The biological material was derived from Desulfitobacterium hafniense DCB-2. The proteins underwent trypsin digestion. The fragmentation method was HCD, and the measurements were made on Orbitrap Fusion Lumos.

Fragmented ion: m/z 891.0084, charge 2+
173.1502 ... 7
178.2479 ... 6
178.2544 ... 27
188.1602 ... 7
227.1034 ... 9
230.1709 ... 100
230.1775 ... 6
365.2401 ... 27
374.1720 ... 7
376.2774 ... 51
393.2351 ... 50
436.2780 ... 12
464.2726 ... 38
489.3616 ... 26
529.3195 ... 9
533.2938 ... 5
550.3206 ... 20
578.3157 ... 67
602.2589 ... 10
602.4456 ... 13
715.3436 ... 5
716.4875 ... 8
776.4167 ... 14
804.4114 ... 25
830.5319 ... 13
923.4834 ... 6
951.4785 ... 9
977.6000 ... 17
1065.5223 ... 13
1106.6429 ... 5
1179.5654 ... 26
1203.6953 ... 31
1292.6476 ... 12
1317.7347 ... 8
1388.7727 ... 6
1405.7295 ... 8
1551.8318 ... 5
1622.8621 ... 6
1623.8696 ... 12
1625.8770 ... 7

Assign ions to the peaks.
mz,ion
376.2774,y1+ +K(tmt)
489.3616,y2+ +I
602.4456,y3+ +L
716.4875,y4+ +N
830.5319,y5+ +N
977.6000,y6+ +F
1106.6429,y7+ +E
1203.6953,y8+ +P
1317.7347,y9+ +N
1388.7727,y10+ +A
393.2351,b1+ +(tmt)-Y
464.2726,b2+ +A
578.3157,b3+ +N
804.4114,b5+ +PE
951.4785,b6+ +F
1065.5223,b7+ +N
1179.5654,b8+ +N
1292.6476,b9+ +L
1405.7295,b10+ +I
365.2401,a1+
436.2780,a2+
550.3206,a3+
776.4167,a5+
923.4834,a6+
227.1034,internal PE
374.1720,internal PEF
602.2589,internal PEFNN
715.3436,internal PEFNNL
230.1709,intact tag

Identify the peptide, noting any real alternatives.
(tmt)-YANPEFNNLIK(tmt) [firm, 99%]

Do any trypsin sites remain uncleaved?
Zero.

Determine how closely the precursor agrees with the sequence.
The computed m/z is 891.0035; the error is therefore +5.5 ppm.

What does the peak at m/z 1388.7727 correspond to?
At m/z 1388.7727: y10+, corresponding to the last 10 residues (ANPEFNNLIK), charge 1+.